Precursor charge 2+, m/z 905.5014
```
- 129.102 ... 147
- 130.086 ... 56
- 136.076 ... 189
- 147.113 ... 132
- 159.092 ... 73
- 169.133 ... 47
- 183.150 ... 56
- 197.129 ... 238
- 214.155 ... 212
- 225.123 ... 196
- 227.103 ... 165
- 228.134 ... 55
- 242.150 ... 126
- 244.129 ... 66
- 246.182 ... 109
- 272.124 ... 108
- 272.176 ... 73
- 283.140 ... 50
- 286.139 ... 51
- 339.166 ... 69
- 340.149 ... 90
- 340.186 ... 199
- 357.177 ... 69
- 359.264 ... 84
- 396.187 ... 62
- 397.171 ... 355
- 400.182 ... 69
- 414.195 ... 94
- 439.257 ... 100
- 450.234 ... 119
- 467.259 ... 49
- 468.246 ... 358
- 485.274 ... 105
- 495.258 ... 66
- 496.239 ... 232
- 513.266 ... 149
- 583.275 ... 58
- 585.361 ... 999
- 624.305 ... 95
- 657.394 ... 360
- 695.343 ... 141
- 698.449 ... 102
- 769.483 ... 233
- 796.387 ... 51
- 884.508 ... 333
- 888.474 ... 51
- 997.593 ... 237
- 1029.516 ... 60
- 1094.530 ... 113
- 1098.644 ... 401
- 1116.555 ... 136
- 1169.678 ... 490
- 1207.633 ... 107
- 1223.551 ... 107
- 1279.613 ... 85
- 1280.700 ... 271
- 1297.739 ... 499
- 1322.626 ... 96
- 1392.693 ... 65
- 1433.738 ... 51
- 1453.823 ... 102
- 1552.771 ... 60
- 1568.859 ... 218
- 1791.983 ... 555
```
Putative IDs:
1. QLDGVQATIDALPEIVK (high, 99%)
Modifications: none
Elemental formula: C80H136N20O27
Mass error: -0.1 ppm
Matched intensity: 71%
Bond coverage: 14 of 16
Source protein: (S)-2-hydroxy-acid oxidase (NEMVEDRAFT_v1g231282, A7T0W7)
Organism: Nematostella vectensis
Residues whose order the peaks leave open: Q1-L2, P13-E14
Identified fragments:
```
- 129.102 ... 147 "y1-H2O"
- 130.086 ... 56 "y1-NH3"
- 136.076 ... 189 "unassigned"
- 147.113 ... 132 "y1"
- 159.092 ... 73 "unassigned"
- 169.133 ... 47 "unassigned"
- 183.150 ... 56 "unassigned"
- 197.129 ... 238 "unassigned"
- 214.155 ... 212 "a2"
- 225.123 ... 196 "b2-NH3"
- 227.103 ... 165 "int PE"
- 228.134 ... 55 "int VQ"
- 242.150 ... 126 "b2"
- 244.129 ... 66 "unassigned"
- 246.182 ... 109 "y2"
- 272.124 ... 108 "int DGV"
- 272.176 ... 73 "unassigned"
- 283.140 ... 50 "unassigned"
- 286.139 ... 51 "int LDG"
- 339.166 ... 69 "b3-H2O"
- 340.149 ... 90 "b3-NH3"
- 340.186 ... 199 "int LPE"
- 357.177 ... 69 "b3"
- 359.264 ... 84 "y3"
- 396.187 ... 62 "b4-H2O"
- 397.171 ... 355 "b4-NH3"
- 400.182 ... 69 "int DGVQ"
- 414.195 ... 94 "b4"
- 439.257 ... 100 "int PEIV"
- 450.234 ... 119 "unassigned"
- 467.259 ... 49 "unassigned"
- 468.246 ... 358 "unassigned"
- 485.274 ... 105 "a5"
- 495.258 ... 66 "b5-H2O"
- 496.239 ... 232 "b5-NH3"
- 513.266 ... 149 "b5"
- 583.275 ... 58 "unassigned"
- 585.361 ... 999 "y5"
- 624.305 ... 95 "b6-NH3"
- 657.394 ... 360 "unassigned"
- 695.343 ... 141 "b7-NH3"
- 698.449 ... 102 "y6"
- 769.483 ... 233 "y7"
- 796.387 ... 51 "b8-NH3"
- 884.508 ... 333 "y8"
- 888.474 ... 51 "unassigned"
- 997.593 ... 237 "y9"
- 1029.516 ... 60 "unassigned"
- 1094.530 ... 113 "unassigned"
- 1098.644 ... 401 "y10"
- 1116.555 ... 136 "unassigned"
- 1169.678 ... 490 "y11"
- 1207.633 ... 107 "b12-H2O"
- 1223.551 ... 107 "unassigned"
- 1279.613 ... 85 "unassigned"
- 1280.700 ... 271 "y12-NH3"
- 1297.739 ... 499 "y12"
- 1322.626 ... 96 "unassigned"
- 1392.693 ... 65 "unassigned"
- 1433.738 ... 51 "b14-H2O"
- 1453.823 ... 102 "y14"
- 1552.771 ... 60 "unassigned"
- 1568.859 ... 218 "y15"
- 1791.983 ... 555 "unassigned"
```

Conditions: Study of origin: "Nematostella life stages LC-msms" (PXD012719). Species sampled: Nematostella vectensis. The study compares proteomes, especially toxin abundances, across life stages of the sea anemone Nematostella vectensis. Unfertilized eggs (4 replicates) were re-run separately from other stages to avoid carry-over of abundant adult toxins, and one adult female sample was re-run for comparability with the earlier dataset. Protease used: trypsin. Mass spectrometer used: Q Exactive. The peak lists were processed by MaxQuant, which moves fragments of known charge to their 1+ m/z.